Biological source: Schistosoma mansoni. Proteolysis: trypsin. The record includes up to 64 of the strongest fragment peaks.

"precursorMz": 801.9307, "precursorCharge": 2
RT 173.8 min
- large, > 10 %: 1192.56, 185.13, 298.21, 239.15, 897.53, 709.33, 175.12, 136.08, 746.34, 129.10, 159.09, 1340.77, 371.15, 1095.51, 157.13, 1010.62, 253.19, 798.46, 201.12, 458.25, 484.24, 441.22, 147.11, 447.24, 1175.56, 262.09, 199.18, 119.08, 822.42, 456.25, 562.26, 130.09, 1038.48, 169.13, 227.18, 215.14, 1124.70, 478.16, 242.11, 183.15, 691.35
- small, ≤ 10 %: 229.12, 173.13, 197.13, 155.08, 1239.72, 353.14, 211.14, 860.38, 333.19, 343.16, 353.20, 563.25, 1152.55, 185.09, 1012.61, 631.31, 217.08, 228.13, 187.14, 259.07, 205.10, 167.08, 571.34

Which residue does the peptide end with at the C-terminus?
Lysine, K.

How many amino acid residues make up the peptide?
Residue count: 14.

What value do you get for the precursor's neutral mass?
In daltons, 1601.847, from (m/z − 1.00728) × 2.

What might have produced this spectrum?
LAILPGSEIFDNWK, 0.99

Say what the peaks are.
147.11 y1
333.19 y2
447.24 y3
562.26 y4
709.33 y5
822.42 y6
1038.48 y8
1095.51 y9
1192.56 y10
185.13 b2
298.21 b3
129.10 y1-H2O
130.09 y1-NH3
157.13 a2
242.11 int(PGS)
371.15 int(PGSE)
484.24 int(PGSEI)
631.31 int(PGSEIF)
159.09 immonium W